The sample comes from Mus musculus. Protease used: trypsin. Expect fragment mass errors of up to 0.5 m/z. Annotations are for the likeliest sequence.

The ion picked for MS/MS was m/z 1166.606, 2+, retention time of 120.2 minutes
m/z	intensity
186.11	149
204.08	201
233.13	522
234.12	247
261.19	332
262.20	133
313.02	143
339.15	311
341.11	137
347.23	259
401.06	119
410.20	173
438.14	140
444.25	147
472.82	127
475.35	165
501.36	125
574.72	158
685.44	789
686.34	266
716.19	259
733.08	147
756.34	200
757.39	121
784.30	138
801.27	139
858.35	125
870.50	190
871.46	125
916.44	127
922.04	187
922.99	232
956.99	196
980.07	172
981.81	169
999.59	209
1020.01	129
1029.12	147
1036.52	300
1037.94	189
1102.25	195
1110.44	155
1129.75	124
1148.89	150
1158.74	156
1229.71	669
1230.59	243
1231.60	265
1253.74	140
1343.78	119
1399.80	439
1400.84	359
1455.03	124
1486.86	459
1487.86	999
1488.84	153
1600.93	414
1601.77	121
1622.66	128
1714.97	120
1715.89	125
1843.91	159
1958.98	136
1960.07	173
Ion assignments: 234.12 = y(2)+ +SK; 475.35 = y(4)+ +KL; 685.44 = y(6)+ +PL; 870.50 = y(8)+ +NA; 999.59 = y(9)+ +E; 1229.71 = y(11)+ +TE; 1399.80 = y(13)+ +GI; 1486.86 = y(14)+ +S; 1714.97 = y(16)+ +DL; 922.04 = y(18)++ +GA; 1036.52 = y(20)++ +NN[+0.9840]; 261.19 = b(2)+ +IF; 716.19 = b(7)-NH3+; 916.44 = b(9)-NH3+; 233.13 = a(2)+; 347.23 = y(3)+ or a(3)+; 686.34 = y(6)+ M+1; 871.46 = y(8)+ M+1; 1230.59 = y(11)+ M+1; 1400.84 = y(13)+ M+1; 1715.89 = y(16)+ M+1
Peptide: IFNN[+0.9840]GADLSGITEENAPLKLSK
Estimated confidence: fair
Other candidates: IFNNGADLSGITEEN[+0.9840]APLKLSK (speculative); IFN[+0.9840]NGADLSGITEENAPLKLSK (speculative)